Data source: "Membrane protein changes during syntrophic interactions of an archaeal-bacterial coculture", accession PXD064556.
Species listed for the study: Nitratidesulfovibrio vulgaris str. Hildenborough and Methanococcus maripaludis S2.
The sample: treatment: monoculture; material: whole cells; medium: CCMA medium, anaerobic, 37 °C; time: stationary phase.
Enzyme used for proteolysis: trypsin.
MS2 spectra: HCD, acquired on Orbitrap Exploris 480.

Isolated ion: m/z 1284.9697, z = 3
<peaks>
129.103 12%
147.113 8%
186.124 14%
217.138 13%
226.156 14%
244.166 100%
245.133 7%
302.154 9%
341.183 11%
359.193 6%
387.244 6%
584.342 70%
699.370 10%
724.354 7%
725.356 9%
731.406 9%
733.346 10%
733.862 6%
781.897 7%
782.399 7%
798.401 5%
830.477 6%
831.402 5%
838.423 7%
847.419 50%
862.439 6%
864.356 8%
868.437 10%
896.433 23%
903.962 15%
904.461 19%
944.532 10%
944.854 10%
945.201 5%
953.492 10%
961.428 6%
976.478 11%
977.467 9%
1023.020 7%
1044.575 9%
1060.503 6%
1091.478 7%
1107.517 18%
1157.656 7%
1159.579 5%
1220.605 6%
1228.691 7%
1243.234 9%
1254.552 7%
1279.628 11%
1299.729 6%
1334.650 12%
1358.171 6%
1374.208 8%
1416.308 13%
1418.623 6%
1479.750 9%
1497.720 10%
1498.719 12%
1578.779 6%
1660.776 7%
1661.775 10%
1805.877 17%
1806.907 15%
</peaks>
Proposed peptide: MIGLAESGHPGGSLSAIDIVSSLYYNIMNYDPKDPK [almost certain, 99%]
Modifications: none
Calculated monoisotopic mass: 3851.8750 Da
Backbone bonds with an ion: 17 of 35
Organism: Methanococcus maripaludis
Ions assigned:
| m/z | ion |
|---|---|
| 147.113 | y1 |
| 244.166 | y2 |
| 359.193 | y3 |
| 584.342 | y5 |
| 699.370 | y6 |
| 862.439 | y7 |
| 976.478 | y8 |
| 1220.605 | y10 |
| 1334.650 | y11 |
| 1497.720 | y12 |
| 1660.776 | y13 |
| 245.133 | b2 |
| 302.154 | b3 |
| 896.433 | b9 |
| 847.419 | b18^2 |
| 1806.907 | b19 |
| 903.962 | b19^2 |
| 953.492 | b20^2 |
| 129.103 | y1-18 |
| 226.156 | y2-18 |
| 341.183 | y3-18 |
| 724.354 | b16-18^2 |
| 217.138 | a2 |
| 868.437 | a9 |
| 904.461 | b19^2 13C |
| 1498.719 | y12 13C |
| 1661.775 | y13 13C |